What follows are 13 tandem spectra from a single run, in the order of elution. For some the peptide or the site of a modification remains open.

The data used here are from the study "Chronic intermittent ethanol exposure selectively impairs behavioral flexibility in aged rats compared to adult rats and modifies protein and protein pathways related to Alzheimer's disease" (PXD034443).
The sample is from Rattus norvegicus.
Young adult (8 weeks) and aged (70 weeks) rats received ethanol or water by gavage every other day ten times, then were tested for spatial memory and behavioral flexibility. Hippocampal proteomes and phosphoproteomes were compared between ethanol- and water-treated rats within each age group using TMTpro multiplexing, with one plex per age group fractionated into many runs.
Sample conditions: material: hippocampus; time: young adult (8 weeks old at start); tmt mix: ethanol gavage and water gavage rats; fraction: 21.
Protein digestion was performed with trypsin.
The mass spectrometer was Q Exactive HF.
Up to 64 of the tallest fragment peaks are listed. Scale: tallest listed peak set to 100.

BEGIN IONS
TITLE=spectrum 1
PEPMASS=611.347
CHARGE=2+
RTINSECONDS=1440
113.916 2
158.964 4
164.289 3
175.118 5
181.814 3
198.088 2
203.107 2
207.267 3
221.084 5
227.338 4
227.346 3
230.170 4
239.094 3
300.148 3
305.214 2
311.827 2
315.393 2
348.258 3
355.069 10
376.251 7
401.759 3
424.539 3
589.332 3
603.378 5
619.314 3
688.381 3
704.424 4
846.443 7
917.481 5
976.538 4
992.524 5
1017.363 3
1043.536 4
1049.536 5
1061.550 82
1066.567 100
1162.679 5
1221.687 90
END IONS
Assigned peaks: 175.118: y1+ | 619.314: y6+ | 846.443: y8+ | 376.251: b1+ | 603.378: b3+ | 704.424: b4+ | 976.538: b7+ | 348.258: a1+ | 1221.687: precursor+ | 305.214: cleaved tag
Candidate sequences: {"[TMTpro]-AQVTGQSAR": 0.75}

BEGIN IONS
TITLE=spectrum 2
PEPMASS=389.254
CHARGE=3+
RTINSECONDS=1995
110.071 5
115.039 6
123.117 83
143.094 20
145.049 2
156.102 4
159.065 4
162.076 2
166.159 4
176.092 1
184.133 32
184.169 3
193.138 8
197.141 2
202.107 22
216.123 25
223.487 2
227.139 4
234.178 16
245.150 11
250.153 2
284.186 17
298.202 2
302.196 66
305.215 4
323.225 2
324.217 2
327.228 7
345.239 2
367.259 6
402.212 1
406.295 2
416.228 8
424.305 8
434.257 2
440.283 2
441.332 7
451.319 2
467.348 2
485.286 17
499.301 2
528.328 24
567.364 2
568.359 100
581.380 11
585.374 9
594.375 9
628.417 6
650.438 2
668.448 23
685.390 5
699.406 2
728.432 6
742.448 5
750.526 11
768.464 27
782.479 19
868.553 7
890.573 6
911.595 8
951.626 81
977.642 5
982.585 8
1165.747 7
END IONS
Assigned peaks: no ion series assigned
Candidate sequences: not identified

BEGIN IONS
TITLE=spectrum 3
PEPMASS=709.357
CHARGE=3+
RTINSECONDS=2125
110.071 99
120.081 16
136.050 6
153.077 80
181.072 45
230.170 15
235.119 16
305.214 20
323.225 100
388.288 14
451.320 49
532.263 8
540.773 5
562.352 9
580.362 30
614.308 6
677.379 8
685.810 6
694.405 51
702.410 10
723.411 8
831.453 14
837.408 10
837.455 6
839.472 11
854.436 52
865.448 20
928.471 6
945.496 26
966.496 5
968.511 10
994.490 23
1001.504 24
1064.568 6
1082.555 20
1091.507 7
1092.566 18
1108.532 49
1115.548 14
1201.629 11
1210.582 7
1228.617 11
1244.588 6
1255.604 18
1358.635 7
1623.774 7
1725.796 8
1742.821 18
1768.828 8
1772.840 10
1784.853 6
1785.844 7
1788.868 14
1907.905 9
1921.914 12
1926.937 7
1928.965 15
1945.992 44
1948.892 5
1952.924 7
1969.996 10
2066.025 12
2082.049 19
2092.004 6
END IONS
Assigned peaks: no ion series assigned
Candidate sequences: not identified

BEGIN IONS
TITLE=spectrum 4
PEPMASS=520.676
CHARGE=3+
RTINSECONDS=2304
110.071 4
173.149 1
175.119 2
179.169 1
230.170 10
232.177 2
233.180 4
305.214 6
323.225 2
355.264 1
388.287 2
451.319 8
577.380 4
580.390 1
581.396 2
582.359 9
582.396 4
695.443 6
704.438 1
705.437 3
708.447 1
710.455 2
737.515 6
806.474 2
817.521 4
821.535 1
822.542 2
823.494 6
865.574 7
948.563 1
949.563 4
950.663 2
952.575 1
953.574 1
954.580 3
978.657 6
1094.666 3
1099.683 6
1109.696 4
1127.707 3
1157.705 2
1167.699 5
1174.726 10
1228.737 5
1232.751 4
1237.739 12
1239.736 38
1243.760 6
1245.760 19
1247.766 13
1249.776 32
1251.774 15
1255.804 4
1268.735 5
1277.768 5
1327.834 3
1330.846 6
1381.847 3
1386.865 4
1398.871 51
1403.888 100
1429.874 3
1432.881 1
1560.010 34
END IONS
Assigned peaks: no ion series assigned
Candidate sequences: not identified

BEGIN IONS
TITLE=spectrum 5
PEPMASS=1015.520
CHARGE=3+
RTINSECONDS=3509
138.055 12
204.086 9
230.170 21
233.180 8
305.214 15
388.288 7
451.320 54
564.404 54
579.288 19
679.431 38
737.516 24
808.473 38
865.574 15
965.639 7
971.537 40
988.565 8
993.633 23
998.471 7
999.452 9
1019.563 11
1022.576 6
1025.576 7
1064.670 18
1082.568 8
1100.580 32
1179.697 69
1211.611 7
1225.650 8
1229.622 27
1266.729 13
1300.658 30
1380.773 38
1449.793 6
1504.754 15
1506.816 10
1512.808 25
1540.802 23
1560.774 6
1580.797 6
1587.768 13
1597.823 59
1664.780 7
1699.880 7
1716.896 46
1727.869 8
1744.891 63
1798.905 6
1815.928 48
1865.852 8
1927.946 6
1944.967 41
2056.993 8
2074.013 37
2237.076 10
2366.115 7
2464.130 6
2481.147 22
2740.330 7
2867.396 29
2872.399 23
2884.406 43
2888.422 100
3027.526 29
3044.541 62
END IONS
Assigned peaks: 451.320: y1+ | 564.404: y2+ | 679.431: y3+ | 808.473: y4+ | 971.537: y5+ | 1100.580: y6+ | 1229.622: y7+ | 1300.658: y8+ | 1504.754: y10+ | 1664.780: y11+ | 1865.852: y13+ | 737.516: b1+ | 865.574: b2+ | 993.633: b3+ | 1064.670: b4+ | 1179.697: b5+ | 1266.729: b6+ | 1380.773: b7+ | 1540.802: b8+ | 1597.823: b9+ | 1744.891: b10+ | 1815.928: b11+ | 1944.967: b12+ | 2074.013: b13+ | 2237.076: b14+ | 2366.115: b15+ | 2481.147: b16+ | 1082.568: y6-H2O+ | 1211.611: y7-H2O+ | 1580.797: b9-NH3+ | 1727.869: b10-NH3+ | 1798.905: b11-NH3+ | 1927.946: b12-NH3+ | 2056.993: b13-NH3+ | 2464.130: b16-NH3+ | 965.639: a3+ | 1512.808: a8+ | 1716.896: a10+ | 3044.541: precursor+ | 305.214: cleaved tag
Candidate sequences: {"[TMTpro]-K[TMTpro]QQADSNC[Carbamidomethyl]GFAEEYEDLK[TMTpro]": 0.99}
Elemental formula: C113[13C]21H209N27[15N]6O44S; Calculated monoisotopic mass: 3043.5379 Da

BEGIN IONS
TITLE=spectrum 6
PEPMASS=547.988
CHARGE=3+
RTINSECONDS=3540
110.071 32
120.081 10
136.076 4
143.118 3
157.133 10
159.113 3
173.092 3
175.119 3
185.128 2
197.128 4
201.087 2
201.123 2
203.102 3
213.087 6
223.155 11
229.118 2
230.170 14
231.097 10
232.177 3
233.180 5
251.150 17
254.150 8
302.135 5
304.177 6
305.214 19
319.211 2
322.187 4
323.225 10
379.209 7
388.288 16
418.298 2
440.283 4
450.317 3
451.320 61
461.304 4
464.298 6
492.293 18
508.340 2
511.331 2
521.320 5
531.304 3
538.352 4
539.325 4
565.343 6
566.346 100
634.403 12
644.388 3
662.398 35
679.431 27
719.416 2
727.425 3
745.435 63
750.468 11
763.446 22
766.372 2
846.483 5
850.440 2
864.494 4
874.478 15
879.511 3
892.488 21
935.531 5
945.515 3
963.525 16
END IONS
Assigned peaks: no ion series assigned
Candidate sequences: unassigned

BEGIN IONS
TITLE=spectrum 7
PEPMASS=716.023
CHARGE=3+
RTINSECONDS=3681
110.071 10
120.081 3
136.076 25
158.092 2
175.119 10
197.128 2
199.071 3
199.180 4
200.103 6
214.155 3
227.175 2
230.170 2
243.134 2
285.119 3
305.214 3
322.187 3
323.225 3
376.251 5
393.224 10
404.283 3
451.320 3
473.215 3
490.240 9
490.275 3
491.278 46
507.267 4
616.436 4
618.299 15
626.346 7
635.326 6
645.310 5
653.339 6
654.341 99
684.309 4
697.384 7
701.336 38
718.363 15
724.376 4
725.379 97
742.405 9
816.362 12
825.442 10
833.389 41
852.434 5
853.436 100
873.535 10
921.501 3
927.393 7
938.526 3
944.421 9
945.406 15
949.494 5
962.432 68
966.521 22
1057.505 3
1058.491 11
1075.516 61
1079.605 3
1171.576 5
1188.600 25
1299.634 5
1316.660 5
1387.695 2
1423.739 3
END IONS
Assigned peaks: 175.119: y1+ | 490.240: y3+ | 618.299: y4+ | 376.251: b1+ | 491.278: b2+ | 725.379: b4+ | 158.092: y1-NH3+ | 473.215: y3-NH3+ | 697.384: a4+ | 120.081: immonium F | 305.214: cleaved tag
Candidate sequences: {"[TMTpro]-ADSFNLSLSAMSQEWR": 0.40}

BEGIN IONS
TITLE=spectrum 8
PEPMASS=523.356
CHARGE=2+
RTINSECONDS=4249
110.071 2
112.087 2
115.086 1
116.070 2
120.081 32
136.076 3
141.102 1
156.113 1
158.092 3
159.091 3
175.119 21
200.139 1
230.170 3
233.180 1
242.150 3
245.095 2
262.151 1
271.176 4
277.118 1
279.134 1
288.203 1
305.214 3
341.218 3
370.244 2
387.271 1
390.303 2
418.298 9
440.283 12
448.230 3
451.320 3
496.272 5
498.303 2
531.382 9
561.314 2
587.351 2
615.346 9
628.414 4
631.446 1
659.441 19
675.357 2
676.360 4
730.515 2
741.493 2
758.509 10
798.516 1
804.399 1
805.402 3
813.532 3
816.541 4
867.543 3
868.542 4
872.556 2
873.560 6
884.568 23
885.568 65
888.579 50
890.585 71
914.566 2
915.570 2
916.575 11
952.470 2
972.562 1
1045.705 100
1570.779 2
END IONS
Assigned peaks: 175.119: y1+ | 288.203: y2+ | 387.271: y3+ | 628.414: y6+ | 418.298: b1+ | 531.382: b2+ | 659.441: b4+ | 758.509: b5+ | 158.092: y1-NH3+ | 271.176: y2-NH3+ | 370.244: y3-NH3+ | 498.303: y5-NH3+ | 390.303: a1+ | 631.446: a4+ | 730.515: a5+ | 1045.705: precursor+ | 112.087: immonium R-NH3 | 305.214: cleaved tag
Candidate sequences: {"[TMTpro]-ILGAVLR": 0.75}
Likely interfering peptide: [TMTpro]-FYFENLWSR, 3+, precursor 522.61. Ions: 262.151: y2+ | 448.230: y3+ | 561.314: y4+ | 615.346: b2+ | 675.357: y5+ | 804.399: y6+

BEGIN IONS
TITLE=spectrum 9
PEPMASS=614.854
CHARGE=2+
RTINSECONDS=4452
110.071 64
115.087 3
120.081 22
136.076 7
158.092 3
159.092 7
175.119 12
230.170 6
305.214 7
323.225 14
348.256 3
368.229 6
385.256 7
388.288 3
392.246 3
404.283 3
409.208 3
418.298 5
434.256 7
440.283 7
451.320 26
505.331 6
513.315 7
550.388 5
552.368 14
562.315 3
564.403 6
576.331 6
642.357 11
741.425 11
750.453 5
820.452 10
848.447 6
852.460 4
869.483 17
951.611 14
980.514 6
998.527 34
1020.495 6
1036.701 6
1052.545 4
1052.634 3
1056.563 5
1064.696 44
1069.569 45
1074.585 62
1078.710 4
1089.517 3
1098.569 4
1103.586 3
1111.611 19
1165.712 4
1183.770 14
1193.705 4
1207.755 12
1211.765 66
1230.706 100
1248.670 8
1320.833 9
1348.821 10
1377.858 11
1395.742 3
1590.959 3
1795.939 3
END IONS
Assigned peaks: no ion series assigned
Candidate sequences: no peptide assigned

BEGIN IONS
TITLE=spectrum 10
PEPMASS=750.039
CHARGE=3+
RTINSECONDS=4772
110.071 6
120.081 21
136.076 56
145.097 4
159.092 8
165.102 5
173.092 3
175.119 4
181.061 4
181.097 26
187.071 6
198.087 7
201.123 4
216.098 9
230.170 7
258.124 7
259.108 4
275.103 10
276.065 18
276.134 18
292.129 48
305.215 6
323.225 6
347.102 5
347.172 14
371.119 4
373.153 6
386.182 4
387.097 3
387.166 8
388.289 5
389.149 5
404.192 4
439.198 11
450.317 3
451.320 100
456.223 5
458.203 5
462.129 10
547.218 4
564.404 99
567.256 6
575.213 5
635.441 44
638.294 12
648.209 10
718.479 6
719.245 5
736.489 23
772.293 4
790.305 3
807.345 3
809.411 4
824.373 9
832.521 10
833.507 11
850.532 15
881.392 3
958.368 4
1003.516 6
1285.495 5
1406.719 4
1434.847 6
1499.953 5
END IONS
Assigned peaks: no ion series assigned
Candidate sequences: no confident match

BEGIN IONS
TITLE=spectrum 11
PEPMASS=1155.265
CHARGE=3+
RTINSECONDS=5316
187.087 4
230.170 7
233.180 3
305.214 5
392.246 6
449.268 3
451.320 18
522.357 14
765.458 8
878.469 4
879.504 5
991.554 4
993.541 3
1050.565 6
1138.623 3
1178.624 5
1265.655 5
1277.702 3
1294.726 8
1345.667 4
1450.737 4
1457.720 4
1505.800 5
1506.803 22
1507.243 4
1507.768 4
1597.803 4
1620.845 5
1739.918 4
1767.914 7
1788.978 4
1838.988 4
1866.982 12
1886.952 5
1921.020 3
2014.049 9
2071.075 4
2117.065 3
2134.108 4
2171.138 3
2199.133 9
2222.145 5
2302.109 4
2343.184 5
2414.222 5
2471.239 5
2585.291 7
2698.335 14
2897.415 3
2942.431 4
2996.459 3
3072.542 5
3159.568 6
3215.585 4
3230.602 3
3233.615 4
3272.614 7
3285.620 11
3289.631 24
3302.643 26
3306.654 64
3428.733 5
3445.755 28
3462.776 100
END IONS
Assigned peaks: no ion series assigned
Candidate sequences: unknown

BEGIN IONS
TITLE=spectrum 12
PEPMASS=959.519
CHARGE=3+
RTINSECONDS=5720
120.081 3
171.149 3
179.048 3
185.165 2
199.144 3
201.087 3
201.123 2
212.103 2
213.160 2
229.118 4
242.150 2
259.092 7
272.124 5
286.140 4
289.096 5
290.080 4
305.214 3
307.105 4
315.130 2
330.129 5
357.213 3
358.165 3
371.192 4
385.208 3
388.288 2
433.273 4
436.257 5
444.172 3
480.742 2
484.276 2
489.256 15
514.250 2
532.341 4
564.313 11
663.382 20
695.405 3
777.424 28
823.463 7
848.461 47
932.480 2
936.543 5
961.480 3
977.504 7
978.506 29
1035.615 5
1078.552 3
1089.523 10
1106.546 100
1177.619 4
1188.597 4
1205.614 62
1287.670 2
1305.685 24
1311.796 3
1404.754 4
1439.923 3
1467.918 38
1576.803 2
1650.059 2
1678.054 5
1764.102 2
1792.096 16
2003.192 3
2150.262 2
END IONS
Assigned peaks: no ion series assigned
Candidate sequences: unidentified

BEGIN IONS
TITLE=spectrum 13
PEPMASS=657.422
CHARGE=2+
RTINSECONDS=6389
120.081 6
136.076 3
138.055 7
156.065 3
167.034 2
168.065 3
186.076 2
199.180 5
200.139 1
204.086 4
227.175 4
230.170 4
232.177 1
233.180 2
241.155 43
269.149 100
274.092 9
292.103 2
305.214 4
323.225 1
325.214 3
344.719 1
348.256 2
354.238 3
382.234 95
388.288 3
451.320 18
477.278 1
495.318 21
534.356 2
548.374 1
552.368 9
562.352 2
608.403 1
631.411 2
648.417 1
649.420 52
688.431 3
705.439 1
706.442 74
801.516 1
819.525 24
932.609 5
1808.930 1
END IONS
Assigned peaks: no ion series assigned
Candidate sequences: unassigned